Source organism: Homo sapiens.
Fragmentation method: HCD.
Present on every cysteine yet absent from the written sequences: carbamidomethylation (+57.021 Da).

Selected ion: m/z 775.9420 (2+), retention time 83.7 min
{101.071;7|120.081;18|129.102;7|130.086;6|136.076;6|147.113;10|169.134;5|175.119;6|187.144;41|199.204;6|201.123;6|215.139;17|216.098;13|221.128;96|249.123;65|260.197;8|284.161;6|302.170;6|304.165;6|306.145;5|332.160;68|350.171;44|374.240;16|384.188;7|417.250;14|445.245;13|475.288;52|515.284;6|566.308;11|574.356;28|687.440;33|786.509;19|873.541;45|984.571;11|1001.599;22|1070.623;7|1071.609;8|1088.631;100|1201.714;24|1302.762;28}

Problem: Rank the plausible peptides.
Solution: TFTISQSVLVTNLK (prob. 99%)

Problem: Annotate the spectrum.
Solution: 101.07 [imm. Q] | 120.08 [imm. F] | 129.10 [y1-18] | 130.09 [y1-17] | 147.11 [y1] | 187.14 [int TI-28] | 201.12 [int IS] | 215.14 [int TI] | 216.10 [int SQ] | 221.13 [a2] | 249.12 [b2] | 260.20 [y2] | 284.16 [int TIS-18] | 302.17 [int TIS] | 332.16 [b3-18] | 350.17 [b3] | 374.24 [y3] | 445.25 [b4-18] | 475.29 [y4] | 574.36 [y5] | 687.44 [y6] | 786.51 [y7] | 873.54 [y8] | 984.57 [y9-17] | 1001.60 [y9] | 1070.62 [y10-18] | 1071.61 [y10-17] | 1088.63 [y10] | 1201.71 [y11] | 1302.76 [y12]

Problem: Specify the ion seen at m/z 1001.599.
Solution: Peak at m/z 1001.599, assigned y9: the last 9 residues (QSVLVTNLK), charge 1+.

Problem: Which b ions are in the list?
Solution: b2 and b3.

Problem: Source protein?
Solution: Alpha-2-macroglobulin-like protein 1 (A2ML1, A8K2U0), residues 1416 to 1429.

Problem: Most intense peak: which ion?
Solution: m/z 1088.631 is due to y10, that is, the last 10 residues (SQSVLVTNLK), charge 1+.